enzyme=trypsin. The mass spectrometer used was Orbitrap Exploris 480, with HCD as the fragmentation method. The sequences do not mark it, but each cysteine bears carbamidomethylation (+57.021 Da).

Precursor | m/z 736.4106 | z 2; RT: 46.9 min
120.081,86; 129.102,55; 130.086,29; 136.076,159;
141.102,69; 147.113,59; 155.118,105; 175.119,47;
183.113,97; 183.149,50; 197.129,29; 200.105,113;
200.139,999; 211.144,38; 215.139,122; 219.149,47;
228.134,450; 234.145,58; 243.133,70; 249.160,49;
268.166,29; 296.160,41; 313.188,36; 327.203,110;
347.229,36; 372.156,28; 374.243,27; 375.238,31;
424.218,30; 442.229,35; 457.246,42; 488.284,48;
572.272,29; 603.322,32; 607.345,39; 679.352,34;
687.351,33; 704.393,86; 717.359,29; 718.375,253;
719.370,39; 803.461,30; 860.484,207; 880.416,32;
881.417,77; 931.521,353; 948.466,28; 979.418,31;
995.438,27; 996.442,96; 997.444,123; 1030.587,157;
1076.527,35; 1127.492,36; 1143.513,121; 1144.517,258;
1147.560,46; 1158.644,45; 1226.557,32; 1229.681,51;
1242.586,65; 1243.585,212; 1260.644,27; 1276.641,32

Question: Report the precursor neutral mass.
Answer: It comes to 1470.807 Da, via (m/z − 1.00728) × 2.

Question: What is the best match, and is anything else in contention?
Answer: EIAQVAGVTEVTVR
Match probability: 99%
Close rivals: nothing close

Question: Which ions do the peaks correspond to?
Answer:
175.119,y1
215.139,a2
228.134,VAG internal
243.133,b2
296.160,b3-18
313.188,IAQ internal
327.203,VAGV internal
375.238,y3
424.218,b4-18
442.229,b4
704.393,y6
803.461,y7
860.484,y8
931.521,y9
1030.587,y10
1158.644,y11
1229.681,y12

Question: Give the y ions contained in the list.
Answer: y1, y3, y6, y7, y8, y9, y10, y11 and y12.